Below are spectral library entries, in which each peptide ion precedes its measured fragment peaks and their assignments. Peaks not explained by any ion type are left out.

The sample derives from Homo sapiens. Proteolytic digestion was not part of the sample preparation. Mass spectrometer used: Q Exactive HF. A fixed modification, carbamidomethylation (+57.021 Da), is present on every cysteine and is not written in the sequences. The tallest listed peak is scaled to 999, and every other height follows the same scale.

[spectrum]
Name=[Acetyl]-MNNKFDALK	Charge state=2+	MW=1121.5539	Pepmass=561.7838
1122.562=999 "precursor"
86.097=453 "imm. L/I"
129.103=318 "y1-H2O"
949.513=246 "y8"
84.081=226 "imm. K-NH3"
120.081=183 "imm. F"
130.087=158 "y1-NH3"
593.331=154 "y5"
147.113=147 "y1"
146.064=122 "a1"
104.054=120 "imm. M"
792.335=99 "b6"
835.467=89 "y7"
331.234=88 "y3"
721.425=86 "y6"
174.059=80 "b1"
87.056=78 "imm. N"
260.198=73 "y2"
863.369=69 "b7"
466.746=45 "y8-NH3++"
288.102=39 "b2"
818.440=37 "y7-NH3"
446.261=35 "y4"
334.140=32 "internal FDA"
Posterior probability: 99%

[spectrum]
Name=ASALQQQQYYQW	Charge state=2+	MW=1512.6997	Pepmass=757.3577
136.076=999 "imm. Y"
315.146=297 "y2-H2O"
292.129=229 "internal QY"
855.432=224 "b8"
316.129=182 "y2-NH3"
159.092=178 "imm. W"
205.098=163 "y1"
1018.495=158 "b9"
212.103=145 "b3-H2O"
333.156=127 "y2"
257.125=77 "internal QQ"
230.114=68 "b3"
471.256=67 "b5"
343.198=66 "b4"
496.217=63 "y3"
299.139=63 "internal YY-CO"
315.203=62 "a4"
599.314=60 "b6"
479.192=59 "y3-NH3"
385.183=51 "internal QQQ"
455.192=47 "internal QYY"
709.357=47 "b7-H2O"
1164.539=46 "b10-NH3"
1001.474=43 "b9-NH3"
659.280=42 "y4"
1000.494=40 "b9-H2O"
327.134=39 "internal YY"
242.150=37 "internal LQ"
Posterior probability: 99%

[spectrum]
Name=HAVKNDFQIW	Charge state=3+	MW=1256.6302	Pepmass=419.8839
205.098=999 "y1"
159.092=893 "imm. W"
120.081=820 "imm. F"
940.464=650 "b8"
923.438=550 "b8-NH3"
209.104=442 "b2"
665.338=377 "b6"
812.407=336 "b7"
308.172=236 "b3"
784.409=163 "a7"
290.162=141 "b3-H2O"
912.468=141 "a8"
101.072=121 "imm. Q"
794.394=109 "b7-H2O"
647.326=98 "b6-H2O"
Posterior probability: 99%

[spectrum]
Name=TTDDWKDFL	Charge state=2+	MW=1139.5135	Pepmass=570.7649
86.097=999 "imm. L/I"
120.081=675 "imm. F"
175.108=513 "a2"
203.103=363 "b2"
938.426=355 "y7"
708.374=283 "y5"
132.102=277 "y1"
159.092=275 "imm. W"
522.292=189 "y4"
84.082=151 "imm. K-NH3"
823.400=123 "y6"
862.358=117 "b7"
185.093=115 "b2-H2O"
279.171=94 "y2"
545.238=84 "internal DDWK"
747.325=77 "b6"
300.119=71 "b3-H2O"
417.142=66 "internal DDW"
Posterior probability: 99%

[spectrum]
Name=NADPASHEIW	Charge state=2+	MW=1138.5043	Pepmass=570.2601
839.406=999 "y7"
186.088=888 "b2"
635.316=693 "internal PASHEI"
522.231=584 "internal PASHE"
158.093=572 "a2"
169.061=357 "b2-NH3"
205.097=230 "y1"
301.115=212 "b3"
86.097=194 "imm. L/I"
88.040=166 "imm. D"
822.335=134 "b8"
935.420=99 "b9"
284.088=94 "b3-NH3"
671.318=71 "y5"
225.099=46 "internal SH"
87.056=40 "a1"
821.390=40 "y7-H2O"
584.284=39 "y4"
393.190=34 "internal PASH"
805.307=30 "b8-NH3"
267.109=27 "internal HE"
Posterior probability: 99%